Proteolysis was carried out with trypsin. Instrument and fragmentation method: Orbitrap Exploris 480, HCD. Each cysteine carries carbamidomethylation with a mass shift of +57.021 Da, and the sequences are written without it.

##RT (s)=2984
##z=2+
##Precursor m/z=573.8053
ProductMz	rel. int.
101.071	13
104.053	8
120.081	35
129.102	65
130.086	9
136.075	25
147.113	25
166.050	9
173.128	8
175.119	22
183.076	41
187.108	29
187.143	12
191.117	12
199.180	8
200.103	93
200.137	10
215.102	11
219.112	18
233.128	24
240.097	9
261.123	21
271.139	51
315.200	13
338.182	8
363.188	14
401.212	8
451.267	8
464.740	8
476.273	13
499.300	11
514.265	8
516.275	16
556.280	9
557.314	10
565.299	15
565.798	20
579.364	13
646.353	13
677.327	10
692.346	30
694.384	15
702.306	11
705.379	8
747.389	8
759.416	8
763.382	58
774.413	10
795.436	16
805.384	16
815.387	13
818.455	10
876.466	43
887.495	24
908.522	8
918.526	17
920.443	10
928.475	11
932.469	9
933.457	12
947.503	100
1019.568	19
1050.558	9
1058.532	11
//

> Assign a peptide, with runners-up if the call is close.
AQALASELTDK (confidence 99%)

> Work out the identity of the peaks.
mz,ion
101.07,imm. Q
129.10,y1-H2O
130.09,y1-NH3
147.11,y1
183.08,b2-NH3
200.10,b2
271.14,b3
363.19,y3
476.27,y4
692.35,y6
763.38,y7
876.47,y8
947.50,y9
1058.53,y10-NH3

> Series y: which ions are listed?
y1, y3, y4, y6, y7, y8 and y9.

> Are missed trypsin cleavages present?
Missed sites: 0.